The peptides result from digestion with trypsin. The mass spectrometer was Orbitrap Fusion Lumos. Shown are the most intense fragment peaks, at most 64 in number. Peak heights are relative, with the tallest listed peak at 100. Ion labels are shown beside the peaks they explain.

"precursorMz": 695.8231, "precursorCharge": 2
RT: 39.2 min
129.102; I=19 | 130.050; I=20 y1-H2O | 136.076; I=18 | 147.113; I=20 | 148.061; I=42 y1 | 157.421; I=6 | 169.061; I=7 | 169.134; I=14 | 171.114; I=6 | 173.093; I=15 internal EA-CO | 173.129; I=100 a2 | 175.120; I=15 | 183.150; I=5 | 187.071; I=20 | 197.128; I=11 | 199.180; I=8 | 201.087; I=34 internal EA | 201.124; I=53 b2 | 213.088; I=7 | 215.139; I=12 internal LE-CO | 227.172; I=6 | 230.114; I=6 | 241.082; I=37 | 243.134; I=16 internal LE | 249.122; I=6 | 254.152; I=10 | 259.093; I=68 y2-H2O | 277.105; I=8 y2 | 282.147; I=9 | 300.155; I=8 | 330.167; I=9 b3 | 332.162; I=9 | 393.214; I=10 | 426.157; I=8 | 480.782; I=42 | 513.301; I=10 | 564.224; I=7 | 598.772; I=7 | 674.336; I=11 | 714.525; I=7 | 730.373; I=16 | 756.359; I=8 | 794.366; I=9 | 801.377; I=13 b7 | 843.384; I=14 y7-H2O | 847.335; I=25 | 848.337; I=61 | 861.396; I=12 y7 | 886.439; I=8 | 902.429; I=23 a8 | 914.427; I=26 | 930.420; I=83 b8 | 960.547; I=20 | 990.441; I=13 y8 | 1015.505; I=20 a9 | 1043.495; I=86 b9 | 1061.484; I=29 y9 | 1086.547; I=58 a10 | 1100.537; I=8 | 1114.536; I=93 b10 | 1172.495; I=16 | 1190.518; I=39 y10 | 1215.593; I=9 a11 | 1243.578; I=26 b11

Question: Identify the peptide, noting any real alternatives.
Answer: SLEAERDELAEE
Chance of being right: 0.99
Runners-up: -